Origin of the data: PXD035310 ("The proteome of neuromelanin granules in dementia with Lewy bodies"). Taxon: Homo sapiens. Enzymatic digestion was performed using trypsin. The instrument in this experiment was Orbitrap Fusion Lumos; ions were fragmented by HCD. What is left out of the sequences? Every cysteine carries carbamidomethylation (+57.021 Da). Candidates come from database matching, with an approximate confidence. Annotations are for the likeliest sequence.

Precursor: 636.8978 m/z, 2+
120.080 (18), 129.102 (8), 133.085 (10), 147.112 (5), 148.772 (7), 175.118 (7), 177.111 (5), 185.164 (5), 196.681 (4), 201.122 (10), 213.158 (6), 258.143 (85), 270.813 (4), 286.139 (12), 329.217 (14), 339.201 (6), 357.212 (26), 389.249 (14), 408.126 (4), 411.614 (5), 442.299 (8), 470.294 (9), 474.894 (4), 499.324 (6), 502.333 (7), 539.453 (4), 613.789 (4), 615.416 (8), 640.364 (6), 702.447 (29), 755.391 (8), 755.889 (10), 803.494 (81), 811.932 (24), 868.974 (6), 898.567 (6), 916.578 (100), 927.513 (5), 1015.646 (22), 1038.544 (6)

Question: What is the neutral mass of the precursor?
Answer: By the relation M = (m/z − 1.00728) × 2, M is 1271.781 Da.

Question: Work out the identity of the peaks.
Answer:
175.118 y1 +R
389.249 y3 +TL
502.333 y4 +L
615.416 y5 +I
702.447 y6 +S
803.494 y7 +T
916.578 y8 +L
1015.646 y9 +V
258.143 b3 +SGL
357.212 b4 +V
470.294 b5 +L
898.567 y8-H2O
499.324 y9-H2O++
339.201 b4-H2O
640.364 b7-H2O
329.217 a4
442.299 a5
185.164 LV-CO internal
201.122 SI internal
213.158 LV internal

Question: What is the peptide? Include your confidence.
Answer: SGLVLTSILTLR (confidence 99%)

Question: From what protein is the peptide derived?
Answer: Myelin-associated glycoprotein (MAG, P20916), residues 466 to 477.

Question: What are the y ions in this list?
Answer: y1, y3, y4, y5, y6, y7, y8 and y9.

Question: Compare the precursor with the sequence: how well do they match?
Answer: We calculate m/z 636.8979, so the error is -0.2 ppm.